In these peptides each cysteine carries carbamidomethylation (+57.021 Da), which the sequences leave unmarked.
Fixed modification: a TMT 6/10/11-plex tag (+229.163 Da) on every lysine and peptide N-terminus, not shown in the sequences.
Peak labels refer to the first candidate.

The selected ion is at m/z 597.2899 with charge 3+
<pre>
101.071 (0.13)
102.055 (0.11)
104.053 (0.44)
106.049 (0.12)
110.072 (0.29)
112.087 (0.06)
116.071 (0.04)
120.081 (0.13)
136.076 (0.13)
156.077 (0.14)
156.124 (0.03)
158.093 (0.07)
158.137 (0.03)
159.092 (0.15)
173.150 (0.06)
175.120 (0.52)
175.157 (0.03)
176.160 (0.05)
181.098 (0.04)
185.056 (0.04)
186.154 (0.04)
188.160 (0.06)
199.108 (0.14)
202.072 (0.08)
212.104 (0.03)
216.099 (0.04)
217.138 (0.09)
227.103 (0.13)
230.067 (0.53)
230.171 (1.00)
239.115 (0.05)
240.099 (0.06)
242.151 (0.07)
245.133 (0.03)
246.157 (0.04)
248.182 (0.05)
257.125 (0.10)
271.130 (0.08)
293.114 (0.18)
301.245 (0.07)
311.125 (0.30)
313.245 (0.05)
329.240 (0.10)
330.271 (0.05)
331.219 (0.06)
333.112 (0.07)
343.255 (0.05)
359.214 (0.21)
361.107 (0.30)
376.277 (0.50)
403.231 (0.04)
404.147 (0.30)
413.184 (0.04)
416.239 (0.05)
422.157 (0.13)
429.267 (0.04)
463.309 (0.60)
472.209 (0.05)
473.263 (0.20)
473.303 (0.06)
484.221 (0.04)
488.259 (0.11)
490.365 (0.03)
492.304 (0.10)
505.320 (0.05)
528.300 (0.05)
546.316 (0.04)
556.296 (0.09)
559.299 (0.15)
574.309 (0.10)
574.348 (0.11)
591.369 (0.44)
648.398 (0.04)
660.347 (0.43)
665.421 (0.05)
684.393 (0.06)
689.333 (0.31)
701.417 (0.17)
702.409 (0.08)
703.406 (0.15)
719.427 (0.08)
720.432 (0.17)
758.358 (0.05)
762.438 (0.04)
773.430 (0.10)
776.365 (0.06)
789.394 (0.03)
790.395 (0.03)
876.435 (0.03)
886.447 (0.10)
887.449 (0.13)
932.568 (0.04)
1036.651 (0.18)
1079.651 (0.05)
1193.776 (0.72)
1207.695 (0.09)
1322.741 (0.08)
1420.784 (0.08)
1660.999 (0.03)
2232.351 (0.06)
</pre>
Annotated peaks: y1 = 175.120; y3 = 403.231; y5 = 660.347; y6 = 789.394; y7 = 886.447; b1 = 359.214; b2 = 416.239; b3 = 473.263; b4 = 574.309; b5 = 689.333; b6 = 776.365; y1-NH3 = 158.093; b4-H2O = 556.296; b6-H2O = 758.358; a1 = 331.219; imm Q = 101.071; imm E = 102.055; imm R-NH3 = 112.087; imm W = 159.092; intact tag = 230.171
Proposed peptide: EGGTDSQPEWALDR
Chance of being right: 99%
Chemical formula: C73[13C]4H117N20[15N]O28; Precursor error: -0.2 ppm; Intensity explained: 28%; From protein: Transmembrane prolyl 4-hydroxylase (P4HTM, Q9NXG6); Residues: 480-493; Residues whose order the peaks leave open: W10-A11, L12-D13

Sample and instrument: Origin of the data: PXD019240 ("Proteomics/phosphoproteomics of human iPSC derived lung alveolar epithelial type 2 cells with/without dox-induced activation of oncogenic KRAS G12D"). Species of origin: Homo sapiens. Conditions of this sample: strain: iPSC line with NKX2-1 GFP and SFTPC tdTomato reporters; material: iPSC-derived alveolar epithelial type 2 cells; genotype: doxycycline-inducible KRAS G12D in AAVS1; extract: whole proteome; tmt mix: doxycycline vs vehicle. Digestion enzyme: trypsin. Recorded on Q Exactive HF-X. Note that fragments of known charge are reported as if singly charged.